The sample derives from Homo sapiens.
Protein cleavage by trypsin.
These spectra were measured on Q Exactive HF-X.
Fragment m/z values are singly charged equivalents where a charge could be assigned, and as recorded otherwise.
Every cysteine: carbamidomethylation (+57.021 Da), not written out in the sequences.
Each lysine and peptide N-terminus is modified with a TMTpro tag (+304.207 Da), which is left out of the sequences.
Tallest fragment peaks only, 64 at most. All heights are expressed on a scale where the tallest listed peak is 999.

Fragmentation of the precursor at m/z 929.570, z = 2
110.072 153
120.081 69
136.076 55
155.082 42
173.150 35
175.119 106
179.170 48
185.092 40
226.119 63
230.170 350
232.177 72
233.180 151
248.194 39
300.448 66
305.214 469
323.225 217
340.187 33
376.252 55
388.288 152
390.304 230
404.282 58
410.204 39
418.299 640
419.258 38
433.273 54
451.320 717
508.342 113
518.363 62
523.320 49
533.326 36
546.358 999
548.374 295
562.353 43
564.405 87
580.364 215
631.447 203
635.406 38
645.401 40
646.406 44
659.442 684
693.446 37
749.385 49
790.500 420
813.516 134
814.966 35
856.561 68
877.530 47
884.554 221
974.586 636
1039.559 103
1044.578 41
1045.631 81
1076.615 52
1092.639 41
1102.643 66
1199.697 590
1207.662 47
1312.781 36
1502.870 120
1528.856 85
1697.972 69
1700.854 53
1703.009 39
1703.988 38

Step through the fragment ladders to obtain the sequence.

The neutral mass calculated from the precursor m/z 929.570 and charge 2+ is 1857.125 Da.

We read the y series from the C-terminus, starting from water plus a proton (19.018):
y1 451.320: +432.302 = K(+304.21)
y2 580.364: +129.044 = E
y3 693.446: +113.082 = L/I
y4 790.500: +97.054 = P
y5 877.530: +87.030 = S
y6 974.586: +97.056 = P
y7 1045.631: +71.045 = A
y8 1102.643: +57.012 = G
y9 1199.697: +97.054 = P
y10 1312.781: +113.084 = L/I
Whole peptide (MH+) minus the last y ion: 545.35 = a gap that may be L/I + Q, after taking off the terminal +304.21 (this step gives no order)

Starting from a proton (1.007), the b series reads from the N-terminus:
b1 418.299: +417.292 = L/I with the terminal +304.21
b2 546.358: +128.059 = Q
b3 659.442: +113.084 = L/I
b5 813.516: +154.074 = a gap that may be G + P (this step gives no order)
b6 884.554: +71.038 = A

Matched peptide: LQLPGAPSPLEK. Calculated mass: 1857.122 Da. Note that the steps do not separate L from I.

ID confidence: almost certain, 99%
Peak labels: b2 at 546.358, y1 at 451.320, b3 at 659.442, b1 at 418.299, y6 at 974.586, y9 at 1199.697, tag ion at 305.214, y4 at 790.500, a1 at 390.304, b6 at 884.554, y2 at 580.364, a3 at 631.447, b5 at 813.516, y7 at 1045.631, a6 at 856.561, y8 at 1102.643, internal PGA at 226.119, a2 at 518.363, y7^2 at 523.320, y5 at 877.530, y2-18 at 562.353, internal PG at 155.082, internal PS at 185.092, internal PGAPS at 410.204, y3 at 693.446, y10 at 1312.781, internal PLE at 340.187